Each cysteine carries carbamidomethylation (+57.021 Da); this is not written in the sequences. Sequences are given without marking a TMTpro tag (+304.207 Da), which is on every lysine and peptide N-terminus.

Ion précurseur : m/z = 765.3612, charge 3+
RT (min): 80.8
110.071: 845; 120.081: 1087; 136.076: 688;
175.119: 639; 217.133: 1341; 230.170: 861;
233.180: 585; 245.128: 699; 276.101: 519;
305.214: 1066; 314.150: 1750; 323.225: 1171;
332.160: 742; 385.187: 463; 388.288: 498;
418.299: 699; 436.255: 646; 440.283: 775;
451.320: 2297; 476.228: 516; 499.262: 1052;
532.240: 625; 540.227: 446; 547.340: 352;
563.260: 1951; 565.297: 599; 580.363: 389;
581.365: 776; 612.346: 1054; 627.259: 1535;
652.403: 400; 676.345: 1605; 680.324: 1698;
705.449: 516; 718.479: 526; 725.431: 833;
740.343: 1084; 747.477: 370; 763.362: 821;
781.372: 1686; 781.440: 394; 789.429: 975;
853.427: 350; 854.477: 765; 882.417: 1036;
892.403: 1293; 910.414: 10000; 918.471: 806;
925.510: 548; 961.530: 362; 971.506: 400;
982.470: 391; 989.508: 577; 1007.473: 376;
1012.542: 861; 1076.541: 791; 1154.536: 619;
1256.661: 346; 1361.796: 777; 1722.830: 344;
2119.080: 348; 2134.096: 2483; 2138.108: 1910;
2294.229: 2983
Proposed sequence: MEDTEPFSAELLSAM[+15.9949]M[+15.9949]R - 99%
Calculated monoisotopic mass: 2293.0601 Da | Error: +0.7 ppm | Backbone bonds with an ion: 13 of 16 | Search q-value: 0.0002 | Protein: Guanine nucleotide-binding protein G(o) subunit alpha (Gnao1, P59215) | Order not fixed by the main ion series: S8-A9, A14-M16
Matched peaks: {"120.08": "imm(F)", "175.12": "y1", "305.21": "intact tag", "314.15": "internal-PFS-H2O", "332.16": "internal-PFS", "436.26": "b1", "476.23": "y4-CH4SO", "532.24": "internal-PFSAE", "540.23": "y4", "563.26": "y5-CH4SO", "565.30": "b2", "627.26": "y5", "676.35": "y6-CH4SO", "680.32": "b3", "740.34": "y6", "763.36": "b4-H2O", "781.37": "b4", "789.43": "y7-CH4SO", "853.43": "y7", "882.42": "a5", "892.40": "b5-H2O", "910.41": "b5", "918.47": "y8-CH4SO", "982.47": "y8", "989.51": "y9-CH4SO", "1007.47": "b6", "1076.54": "y10-CH4SO", "1154.54": "b7"}

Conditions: Organism: Rattus norvegicus. Sample details: material: hippocampus; time: aged (70 weeks old at start); tmt mix: ethanol gavage and water gavage rats; fraction: 24. Cleaved with trypsin. The measurements were made on Q Exactive HF.